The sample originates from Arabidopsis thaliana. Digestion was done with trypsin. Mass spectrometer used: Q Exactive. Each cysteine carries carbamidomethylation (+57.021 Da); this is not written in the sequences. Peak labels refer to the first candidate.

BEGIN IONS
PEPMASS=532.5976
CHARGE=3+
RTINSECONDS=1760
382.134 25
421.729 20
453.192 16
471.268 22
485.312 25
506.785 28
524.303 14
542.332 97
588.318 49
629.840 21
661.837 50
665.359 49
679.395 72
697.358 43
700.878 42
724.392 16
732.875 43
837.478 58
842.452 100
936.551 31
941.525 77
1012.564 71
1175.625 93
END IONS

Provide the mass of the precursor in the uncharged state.
First m/z − 1.00728, then × 3: 1594.771 Da.

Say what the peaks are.
485.31 y5 | 542.33 y6 | 679.40 y7 | 842.45 y8 | 421.73 y8(2+) | 941.53 y9 | 471.27 y9(2+) | 1012.56 y10 | 506.79 y10(2+) | 1175.63 y11 | 588.32 y11(2+) | 661.84 y12(2+) | 697.36 y13(2+) | 732.88 y14(2+) | 629.84 y12-CH4SO(2+) | 665.36 y13-CH4SO(2+) | 700.88 y14-CH4SO(2+)

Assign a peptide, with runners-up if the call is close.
{"MAAM[+15.9949]YAVYHGPAGLK": "firm, 99%"}